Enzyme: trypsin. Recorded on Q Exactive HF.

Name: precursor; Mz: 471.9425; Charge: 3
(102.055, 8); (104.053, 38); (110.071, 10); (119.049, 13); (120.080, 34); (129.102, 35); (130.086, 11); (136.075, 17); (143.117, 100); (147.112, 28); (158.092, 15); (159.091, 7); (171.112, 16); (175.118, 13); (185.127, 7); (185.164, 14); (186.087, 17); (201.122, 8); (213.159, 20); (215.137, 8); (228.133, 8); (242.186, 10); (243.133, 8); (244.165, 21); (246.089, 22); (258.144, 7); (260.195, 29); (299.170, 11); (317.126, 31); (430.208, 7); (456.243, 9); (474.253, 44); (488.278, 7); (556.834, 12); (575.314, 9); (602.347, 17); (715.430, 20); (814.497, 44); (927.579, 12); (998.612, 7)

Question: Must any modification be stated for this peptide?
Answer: Modifications to report: none.

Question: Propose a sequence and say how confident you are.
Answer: GLMNAIVIKPTEK
Conf.: 0.99
Other possibilities: none found

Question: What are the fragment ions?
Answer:
143.12 a2
474.25 y4
814.50 y7
104.05 imm M
129.10 y1-H2O
317.13 int(MNA)
147.11 y1
246.09 int(MN)
213.16 int(IV)
715.43 y6
602.35 y5
186.09 int(NA)
171.11 b2
158.09 int(NA-CO)
185.16 int(IV-CO)
556.83 y10²⁺
927.58 y8
130.09 y1-NH3
299.17 int(NAI)
242.19 int(IK)
456.24 y4-H2O
102.06 imm E
998.61 y9
185.13 int(AI)
258.14 y2-H2O
430.21 int(LMNA)